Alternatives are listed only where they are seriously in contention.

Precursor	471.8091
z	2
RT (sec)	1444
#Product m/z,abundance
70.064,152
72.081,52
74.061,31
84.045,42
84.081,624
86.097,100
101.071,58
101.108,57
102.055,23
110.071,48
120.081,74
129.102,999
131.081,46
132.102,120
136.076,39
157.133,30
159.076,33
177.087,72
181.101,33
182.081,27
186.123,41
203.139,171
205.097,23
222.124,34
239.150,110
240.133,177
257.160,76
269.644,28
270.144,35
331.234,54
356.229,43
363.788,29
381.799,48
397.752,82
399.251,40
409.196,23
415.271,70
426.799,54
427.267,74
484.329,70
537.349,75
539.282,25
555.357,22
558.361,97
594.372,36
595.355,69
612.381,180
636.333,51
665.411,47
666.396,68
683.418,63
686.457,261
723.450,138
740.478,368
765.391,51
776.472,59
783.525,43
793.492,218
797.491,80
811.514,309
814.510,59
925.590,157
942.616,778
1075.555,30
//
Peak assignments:
y1 +L 132.102
y2 +A 203.139
y3 +K 331.234
y6 +GGL 558.361
y7 +K 686.457
y8 +Q 814.510
b2 +KQ 257.160
b6 612.381
b7 +K 740.478
b8 +A 811.514
y8-NH3 797.491
y8-NH3++ 399.251
b2-H2O 239.150
b2-NH3 240.133
b6-H2O 594.372
b6-NH3 595.355
b7-NH3 723.450
b8-NH3++ 397.752
a1 101.108
a8 783.525
int KGGL 356.229
immonium Q-NH3 84.045
immonium K-NH3 84.081
immonium L/I 86.097
immonium Q 101.071
Putative peptide: KQKGGLKAL (0.99)
Modifications: none
Chemical formula: C42H79N13O11
Calculated monoisotopic mass: 941.6022 Da
Mass error: +1.5 ppm
Bond coverage: 6 of 8
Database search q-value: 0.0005
Source protein: Ras GTPase-activating-like protein IQGAP1 (IQGAP1, P46940)
Protein positions: 953-961
Precursor neutral mass: 941.604 Da
Order taken from the database: G4-L6

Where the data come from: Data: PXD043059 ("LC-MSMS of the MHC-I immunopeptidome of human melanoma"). Sample source (organism): Homo sapiens. The sample: extract: MHC class I immunoprecipitated peptides. These are peptides measured without any protease digest. Instrument used: orbitrap.